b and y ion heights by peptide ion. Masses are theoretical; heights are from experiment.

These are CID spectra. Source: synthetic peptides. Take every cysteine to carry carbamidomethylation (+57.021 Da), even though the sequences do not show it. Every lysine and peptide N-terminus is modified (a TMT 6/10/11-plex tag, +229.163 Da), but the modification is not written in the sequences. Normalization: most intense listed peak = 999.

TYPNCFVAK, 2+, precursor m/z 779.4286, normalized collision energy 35
331.22 : 200 b1; 376.28 : 160 y1; 447.31 : 220 y2; 494.28 : 400 b2; 532.79 : 30 y7 2+; 546.38 : 100 y3; 614.32 : 70 y8 2+; 693.45 : 110 y4
705.38 : 50 b4; 853.48 : 90 y5; 865.41 : 60 b5; 967.52 : 60 y6; 1012.48 : 100 b6; 1064.58 : 999 y7; 1111.54 : 180 b7; 1182.58 : 150 b8
1227.64 : 230 y8

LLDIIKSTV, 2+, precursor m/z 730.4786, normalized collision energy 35
343.25 : 210 b1; 456.34 : 140 b2; 571.37 : 999 b3; 577.90 : 500 b6 2+; 621.42 : 320 b7 2+; 663.42 : 430 y4; 671.94 : 430 b8 2+; 684.45 : 210 b4
776.51 : 190 y5; 797.53 : 140 b5; 889.59 : 789 y6; 1004.62 : 250 y7; 1117.70 : 280 y8

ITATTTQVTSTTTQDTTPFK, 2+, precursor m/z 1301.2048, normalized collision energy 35
376.28 : 130 y1; 444.30 : 40 b2; 515.34 : 70 b3; 523.34 : 40 y2; 616.39 : 140 b4; 620.40 : 999 y3; 684.86 : 30 y10 2+; 717.43 : 220 b5
721.44 : 190 y4; 818.48 : 250 b6; 822.49 : 629 y5; 892.47 : 40 y14 2+; 937.52 : 190 y6; 942.99 : 20 y15 2+; 946.54 : 500 b7; 1045.61 : 609 b8
1065.58 : 160 y7; 1146.66 : 350 b9; 1166.63 : 200 y8; 1233.69 : 150 b10; 1267.67 : 270 y9; 1334.74 : 40 b11; 1368.72 : 200 y10; 1435.78 : 50 b12
1455.75 : 410 y11; 1536.83 : 30 b13; 1556.80 : 609 y12; 1655.87 : 190 y13; 1664.89 : 70 b14; 1779.92 : 490 b15; 1783.93 : 90 y14; 1880.97 : 50 b16
1884.98 : 100 y15; 1982.01 : 150 b17; 1986.02 : 90 y16

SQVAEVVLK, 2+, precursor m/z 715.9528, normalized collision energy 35
317.20 : 40 b1; 344.25 : 10 y4 2+; 376.28 : 410 y1; 444.29 : 20 y6 2+; 445.26 : 200 b2; 489.36 : 290 y2; 544.33 : 210 b3; 557.86 : 70 y8 2+
588.43 : 240 y3; 615.37 : 170 b4; 687.50 : 999 y4; 744.41 : 270 b5; 816.54 : 110 y5; 843.48 : 260 b6; 887.58 : 330 y6; 942.55 : 280 b7
986.64 : 110 y7; 1055.63 : 220 b8; 1114.70 : 80 y8

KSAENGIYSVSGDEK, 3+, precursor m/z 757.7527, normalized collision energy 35
373.25 : 24 b3 2+; 376.28 : 166 y1; 432.24 : 12 y6 2+; 437.77 : 95 b4 2+; 494.80 : 190 b5 2+; 505.32 : 559 y2; 523.31 : 916 b6 2+; 557.28 : 48 y8 2+
579.85 : 797 b7 2+; 587.43 : 48 b1; 620.35 : 143 y3; 661.38 : 714 b8 2+; 674.46 : 12 b2; 677.37 : 523 y4; 699.36 : 12 y11 2+; 704.90 : 999 b9 2+
745.50 : 523 b3; 763.88 : 36 y12 2+; 764.40 : 725 y5; 797.95 : 547 b11 2+; 799.40 : 24 y13 2+; 826.46 : 71 b12 2+; 863.47 : 262 y6; 874.54 : 71 b4
883.97 : 535 b13 2+; 948.49 : 155 b14 2+; 950.50 : 452 y7; 988.58 : 36 b5; 1045.60 : 59 b6; 1113.56 : 357 y8; 1158.69 : 143 b7; 1226.65 : 12 y9
1283.67 : 24 y10; 1321.75 : 36 b8; 1397.71 : 24 y11; 1408.78 : 12 b9